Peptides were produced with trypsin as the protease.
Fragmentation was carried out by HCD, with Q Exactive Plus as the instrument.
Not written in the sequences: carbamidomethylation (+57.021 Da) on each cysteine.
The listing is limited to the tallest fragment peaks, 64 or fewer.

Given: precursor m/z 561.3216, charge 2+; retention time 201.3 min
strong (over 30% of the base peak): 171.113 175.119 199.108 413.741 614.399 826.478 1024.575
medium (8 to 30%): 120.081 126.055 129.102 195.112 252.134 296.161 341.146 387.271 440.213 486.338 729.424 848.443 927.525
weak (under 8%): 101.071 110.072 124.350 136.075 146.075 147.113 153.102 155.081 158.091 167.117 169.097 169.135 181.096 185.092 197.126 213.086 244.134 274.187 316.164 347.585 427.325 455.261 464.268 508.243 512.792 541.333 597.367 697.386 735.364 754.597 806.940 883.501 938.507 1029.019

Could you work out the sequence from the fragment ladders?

The precursor m/z of 561.3216 at charge 2+ translates to a neutral mass of 1120.629 Da.

y series, C-terminal residue first, counted from water plus a proton (19.018):
y1 175.119: +156.101 = R
y2 274.187: +99.068 = V
y3 387.271: +113.084 = L/I
y4 486.338: +99.067 = V
y5 614.399: +128.061 = Q
y6 729.424: +115.025 = D
y7 826.478: +97.054 = P
y8 927.525: +101.047 = T
y9 1024.575: +97.050 = P
What remains between the final y ion and the whole peptide (MH+)? 97.06 = P

b fragments, read from the N-terminus, starting with one proton (1.007):
b2 195.112: +194.105 = possibly P + P
b3 296.161: +101.049 = T
b5 508.243: +212.082 = tentatively D + P, order unknown
b7 735.364: +227.121 = tentatively A + R, or L/I + N, or Q + V, order unknown
b8 848.443: +113.079 = L/I
Mass difference, last b ion to MH+ minus H2O: 255.18 = tentatively R + V, order unknown

Match = PPTPDQVIVR, mass (calc.) = 1120.624 Da. These steps cannot tell L from I.

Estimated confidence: very strong
Labelled peaks: imm. Q 101.071 | y1-NH3 158.091 | a2 167.117 | PT-CO internal 171.113 | y1 175.119 | PT-H2O internal 181.096 | PD-CO internal 185.092 | b2 195.112 | PT internal 199.108 | PD internal 213.086 | y2 274.187 | b3 296.161 | PDQ internal 341.146 | y3 387.271 | y7++ 413.741 | PDQV internal 440.213 | y8-H2O++ 455.261 | y8++ 464.268 | y4 486.338 | b5 508.243 | y9++ 512.792 | y5-NH3 597.367 | y5 614.399 | y6 729.424 | b7 735.364 | y7 826.478 | b8 848.443 | y8 927.525 | y9 1024.575